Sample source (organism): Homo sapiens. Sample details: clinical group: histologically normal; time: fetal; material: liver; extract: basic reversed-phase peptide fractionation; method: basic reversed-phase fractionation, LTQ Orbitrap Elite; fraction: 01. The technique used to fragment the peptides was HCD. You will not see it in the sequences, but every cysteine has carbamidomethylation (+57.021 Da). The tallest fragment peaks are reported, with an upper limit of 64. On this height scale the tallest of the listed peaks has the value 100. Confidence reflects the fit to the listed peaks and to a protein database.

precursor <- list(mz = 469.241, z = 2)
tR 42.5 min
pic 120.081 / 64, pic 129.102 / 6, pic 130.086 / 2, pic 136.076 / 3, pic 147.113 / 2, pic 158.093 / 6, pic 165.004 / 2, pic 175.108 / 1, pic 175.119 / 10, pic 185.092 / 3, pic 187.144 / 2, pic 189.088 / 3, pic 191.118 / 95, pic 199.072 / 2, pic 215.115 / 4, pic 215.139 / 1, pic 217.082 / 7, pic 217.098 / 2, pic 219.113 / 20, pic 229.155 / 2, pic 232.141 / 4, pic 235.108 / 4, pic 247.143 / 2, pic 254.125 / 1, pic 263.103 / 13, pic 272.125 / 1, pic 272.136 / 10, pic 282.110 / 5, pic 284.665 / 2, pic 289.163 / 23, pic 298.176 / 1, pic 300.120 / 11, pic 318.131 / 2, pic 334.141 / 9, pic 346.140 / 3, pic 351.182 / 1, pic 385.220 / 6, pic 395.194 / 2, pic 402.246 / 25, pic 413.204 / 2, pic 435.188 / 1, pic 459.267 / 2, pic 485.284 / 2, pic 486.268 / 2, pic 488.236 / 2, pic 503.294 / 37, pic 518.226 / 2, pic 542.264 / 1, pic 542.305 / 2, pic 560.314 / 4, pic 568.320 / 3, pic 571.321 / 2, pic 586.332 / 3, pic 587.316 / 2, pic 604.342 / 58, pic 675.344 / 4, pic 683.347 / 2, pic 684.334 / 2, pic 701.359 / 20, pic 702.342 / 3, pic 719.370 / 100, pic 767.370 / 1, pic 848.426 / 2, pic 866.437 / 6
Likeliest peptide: AFDTTLGGR, secure, 99%
Formula: C40H64N12O14 | Calculated mass: 936.4665 Da | Matched intensity: 89% | Cleavages seen: 8 of 8 | From protein: Heat shock 70 kDa protein 4 (HSPA4, P34932) | Organism: Homo sapiens | Stretches of unproven order: none
Peak annotations:
- 120.081: Imm-F
- 158.093: y1-NH3
- 175.119: y1
- 187.144: internal TL-CO
- 189.088: internal DT-CO
- 191.118: a2
- 199.072: internal DT-H2O
- 215.115: y2-NH3
- 215.139: internal TL
- 217.082: internal DT
- 219.113: b2
- 232.141: y2
- 235.108: internal FD-CO
- 263.103: internal FD
- 272.136: y3-NH3
- 289.163: y3
- 300.120: internal DTT-H2O
- 318.131: internal DTT
- 334.141: b3
- 351.182: y7-H2O 2+
- 385.220: y4-NH3
- 402.246: y4
- 435.188: b4
- 485.284: y5-H2O
- 486.268: y5-NH3
- 503.294: y5
- 518.226: b5-H2O
- 586.332: y6-H2O
- 587.316: y6-NH3
- 604.342: y6
- 701.359: y7-H2O
- 702.342: y7-NH3
- 719.370: y7
- 848.426: y8-H2O
- 866.437: y8